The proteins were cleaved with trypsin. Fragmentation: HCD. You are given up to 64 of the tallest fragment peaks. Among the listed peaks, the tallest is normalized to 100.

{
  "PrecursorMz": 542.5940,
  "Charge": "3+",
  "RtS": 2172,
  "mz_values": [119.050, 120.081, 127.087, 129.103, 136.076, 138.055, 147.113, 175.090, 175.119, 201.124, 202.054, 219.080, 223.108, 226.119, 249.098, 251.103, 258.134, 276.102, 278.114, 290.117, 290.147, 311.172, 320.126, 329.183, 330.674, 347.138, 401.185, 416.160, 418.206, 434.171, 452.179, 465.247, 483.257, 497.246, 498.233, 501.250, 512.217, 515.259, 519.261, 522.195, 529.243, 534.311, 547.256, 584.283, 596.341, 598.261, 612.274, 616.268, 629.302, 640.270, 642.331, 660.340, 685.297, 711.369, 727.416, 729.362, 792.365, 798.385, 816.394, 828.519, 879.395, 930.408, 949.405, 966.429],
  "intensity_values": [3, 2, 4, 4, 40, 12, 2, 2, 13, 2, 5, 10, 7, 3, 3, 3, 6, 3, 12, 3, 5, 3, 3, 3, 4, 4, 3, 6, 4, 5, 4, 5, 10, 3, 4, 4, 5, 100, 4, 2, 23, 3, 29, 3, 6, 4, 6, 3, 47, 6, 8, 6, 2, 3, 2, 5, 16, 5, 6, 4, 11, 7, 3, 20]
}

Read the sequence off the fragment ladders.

For precursor m/z 542.5940 and charge 3+: neutral mass 1624.760 Da.

Stepping through the y ions from the C-terminus, beginning from water plus a proton (19.018):
y1 175.119: +156.101 = R
y2 290.147: +115.028 = D
y3 418.206: +128.059 = Q
y4 515.259: +97.053 = P
y5 629.302: +114.043 = N
y6 792.365: +163.063 = Y
y7 879.395: +87.030 = S
y8 966.429: +87.034 = S
From the final y ion to the full peptide (MH+): 659.34 = a gap, not read here

Here is the b series, read from the N-terminus and starting from a proton (1.007):
b2 219.080: +218.073 = possibly A + M(+15.99), or M + S
b3 290.117: +71.037 = A
b4 347.138: +57.021 = G
b5 434.171: +87.033 = S
b6 547.256: +113.085 = L/I
b7 660.340: +113.084 = L/I

Putting the steps together: [218.073 Da]AGSLLSSYNPQDR. This is not a full sequence. L is written for L/I.

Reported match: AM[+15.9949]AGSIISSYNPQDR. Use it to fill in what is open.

218.073 = AM[+15.9949] (calculated 218.073)
The whole peptide comes to 1624.752 Da, against 1624.760 measured.

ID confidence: secure
Fragment matches: 136.076 -> Y immonium, 175.119 -> y1, 201.124 -> int(SI), 219.080 -> b2, 223.108 -> int(SY-CO), 226.119 -> b3-CH4SO, 251.103 -> int(SY), 258.134 -> y4++, 276.102 -> int(M[+15.9949]AG), 278.114 -> int(YN), 290.117 -> b3, 290.147 -> y2, 329.183 -> int(AGSI), 347.138 -> b4, 416.160 -> b5-H2O, 418.206 -> y3, 434.171 -> b5, 452.179 -> int(SSYN), 483.257 -> b6-CH4SO, 497.246 -> y4-H2O, 498.233 -> y4-NH3, 515.259 -> y4, 519.261 -> a6, 529.243 -> b6-H2O, 547.256 -> b6, 596.341 -> b7-CH4SO, 612.274 -> y5-NH3, 629.302 -> y5, 642.331 -> b7-H2O, 660.340 -> b7, 729.362 -> b8-H2O, 792.365 -> y6, 816.394 -> b9-H2O, 879.395 -> y7, 949.405 -> y8-NH3, 966.429 -> y8